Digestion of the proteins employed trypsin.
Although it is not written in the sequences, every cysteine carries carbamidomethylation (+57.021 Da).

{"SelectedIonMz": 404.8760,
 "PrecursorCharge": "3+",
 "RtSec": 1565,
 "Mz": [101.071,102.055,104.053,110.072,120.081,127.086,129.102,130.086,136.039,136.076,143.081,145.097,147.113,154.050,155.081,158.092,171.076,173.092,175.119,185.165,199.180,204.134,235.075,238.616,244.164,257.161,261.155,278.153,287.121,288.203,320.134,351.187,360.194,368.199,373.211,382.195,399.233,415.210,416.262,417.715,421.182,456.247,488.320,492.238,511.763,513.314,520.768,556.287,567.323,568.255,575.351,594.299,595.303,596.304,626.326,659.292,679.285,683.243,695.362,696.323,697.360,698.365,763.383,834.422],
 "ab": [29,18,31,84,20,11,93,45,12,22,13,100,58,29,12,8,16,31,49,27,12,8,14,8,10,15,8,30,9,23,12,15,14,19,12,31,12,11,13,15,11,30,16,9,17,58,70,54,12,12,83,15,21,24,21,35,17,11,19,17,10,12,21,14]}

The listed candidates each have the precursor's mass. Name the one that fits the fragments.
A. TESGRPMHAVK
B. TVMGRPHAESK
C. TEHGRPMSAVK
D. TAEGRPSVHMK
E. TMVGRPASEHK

TAEGRPSVHMK, labeled D.

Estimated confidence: 0.99
Peaks accounted for: y1 147.113; y2 278.153; y3 415.210; y6 698.365; y8^2 456.247; y9^2 520.768; y10^2 556.287; b2 173.092; y1-H2O 129.102; y1-NH3 130.086; y9-H2O^2 511.763; b2-H2O 155.081; b6-H2O 594.299; a2 145.097; imm(E) 102.055; imm(M) 104.053; imm(H) 110.072